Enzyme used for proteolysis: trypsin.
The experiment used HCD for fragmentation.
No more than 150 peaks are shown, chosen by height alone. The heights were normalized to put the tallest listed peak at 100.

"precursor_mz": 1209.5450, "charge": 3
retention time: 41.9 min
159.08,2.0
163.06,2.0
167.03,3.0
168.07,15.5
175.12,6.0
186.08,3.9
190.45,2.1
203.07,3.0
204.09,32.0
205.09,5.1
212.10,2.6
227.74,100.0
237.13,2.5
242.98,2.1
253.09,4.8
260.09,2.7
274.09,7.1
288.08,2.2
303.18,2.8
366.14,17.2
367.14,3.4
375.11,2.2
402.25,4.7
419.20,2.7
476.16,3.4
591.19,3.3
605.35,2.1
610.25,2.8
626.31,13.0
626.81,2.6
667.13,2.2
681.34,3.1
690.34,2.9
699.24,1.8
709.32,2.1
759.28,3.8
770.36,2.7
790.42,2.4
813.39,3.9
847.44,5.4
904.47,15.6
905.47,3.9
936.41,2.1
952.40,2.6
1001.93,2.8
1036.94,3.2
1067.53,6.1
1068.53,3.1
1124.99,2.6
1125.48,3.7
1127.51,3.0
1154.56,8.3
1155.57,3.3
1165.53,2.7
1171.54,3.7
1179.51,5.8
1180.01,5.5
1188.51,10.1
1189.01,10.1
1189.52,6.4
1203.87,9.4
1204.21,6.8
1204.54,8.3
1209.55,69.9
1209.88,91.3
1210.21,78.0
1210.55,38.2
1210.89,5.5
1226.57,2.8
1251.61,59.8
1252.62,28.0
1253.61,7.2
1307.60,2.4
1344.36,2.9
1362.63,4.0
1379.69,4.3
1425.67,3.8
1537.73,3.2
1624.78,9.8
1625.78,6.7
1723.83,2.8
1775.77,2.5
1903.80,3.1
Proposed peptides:
#1 SDGDTDSVSTMVVHDVEEVSGTQPSYGGGTMVVQR 0.99
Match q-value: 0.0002
Order not fixed by the main ion series: S1-D2, S7-V8, S9-E18, G21-T22, G29-V32
Explained peaks:
175.12 → y1
303.18 → y2
402.25 → y3
790.42 → y7
847.44 → y8
904.47 → y9
1067.53 → y10
1154.56 → y11
1251.61 → y12
626.31 → y12^2+
1379.69 → y13
690.34 → y13^2+
1537.73 → y15
1624.78 → y16
1723.83 → y17
1425.67 → y27^2+
203.07 → b2
260.09 → b3
375.11 → b4
476.16 → b5
591.19 → b6
1903.80 → b18
952.40 → b18^2+
1001.93 → b19^2+
1188.51 → b23^2+
1362.63 → y13-17
681.34 → y13-18^2+
759.28 → b8-18
1179.51 → b23-18^2+
1203.87 → precursor-17^3+
1209.55 → precursor^3+
159.08 → int GT
237.13 → int VH
253.09 → int HD
288.08 → int DGD
419.20 → int VSTM
626.81 → y12^2+ isotope
905.47 → y9 isotope
1068.53 → y10 isotope
1155.57 → y11 isotope
1180.01 → b23-18^2+ isotope
1189.01 → b23^2+ isotope
1189.52 → b23^2+ 2nd isotope
1204.21 → precursor-17^3+ isotope
1204.54 → precursor-17^3+ 2nd isotope
1209.88 → precursor^3+ isotope
1210.21 → precursor^3+ 2nd isotope
1210.55 → precursor^3+ 3rd isotope
1252.62 → y12 isotope
1253.61 → y12 2nd isotope
1625.78 → y16 isotope